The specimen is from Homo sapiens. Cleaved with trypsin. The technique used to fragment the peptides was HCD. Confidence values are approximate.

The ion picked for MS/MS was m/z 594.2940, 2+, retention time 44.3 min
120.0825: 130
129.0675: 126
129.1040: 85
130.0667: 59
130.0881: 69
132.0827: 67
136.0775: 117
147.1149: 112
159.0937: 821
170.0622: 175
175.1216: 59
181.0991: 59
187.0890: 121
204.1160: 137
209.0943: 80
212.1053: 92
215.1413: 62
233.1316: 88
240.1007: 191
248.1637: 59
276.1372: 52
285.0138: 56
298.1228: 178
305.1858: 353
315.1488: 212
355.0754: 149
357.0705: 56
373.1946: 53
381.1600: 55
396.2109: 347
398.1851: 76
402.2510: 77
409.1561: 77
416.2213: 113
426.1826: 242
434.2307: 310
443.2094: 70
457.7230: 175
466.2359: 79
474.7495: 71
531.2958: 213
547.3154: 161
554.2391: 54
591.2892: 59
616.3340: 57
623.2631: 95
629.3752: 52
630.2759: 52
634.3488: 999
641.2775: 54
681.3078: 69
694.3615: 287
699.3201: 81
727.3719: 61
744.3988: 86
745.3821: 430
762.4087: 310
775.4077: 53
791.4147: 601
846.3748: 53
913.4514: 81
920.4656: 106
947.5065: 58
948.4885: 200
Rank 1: (pyro)-QQWQSIEGTK
Estimated probability: 99%
Mods: cyclisation to pyroglutamate on the N-terminus; Matched intensity: 57%; Protein match: Paired immunoglobulin-like type 2 receptor alpha (PILRA, Q9UKJ1); Location: 137-146; Species: Homo sapiens; Measured neutral mass: 1186.573 Da
Labelled peaks: y1-H2O (129.1040) | y1-NH3 (130.0881) | y1 (147.1149) | imm W (159.0937) | a2 (212.1053) | b2 (240.1007) | y2 (248.1637) | y3 (305.1858) | internal-QW (315.1488) | y7-NH3 2+ (373.1946) | a3 (398.1851) | b3-NH3 (409.1561) | y4-H2O (416.2213) | b3 (426.1826) | y4 (434.2307) | internal-QWQ (443.2094) | y8-NH3 2+ (466.2359) | y8 2+ (474.7495) | y5 (547.3154) | b4 (554.2391) | y6-H2O (616.3340) | b5-H2O (623.2631) | y6 (634.3488) | b5 (641.2775) | y7-H2O (744.3988) | y7-NH3 (745.3821) | y7 (762.4087) | y8 (948.4885)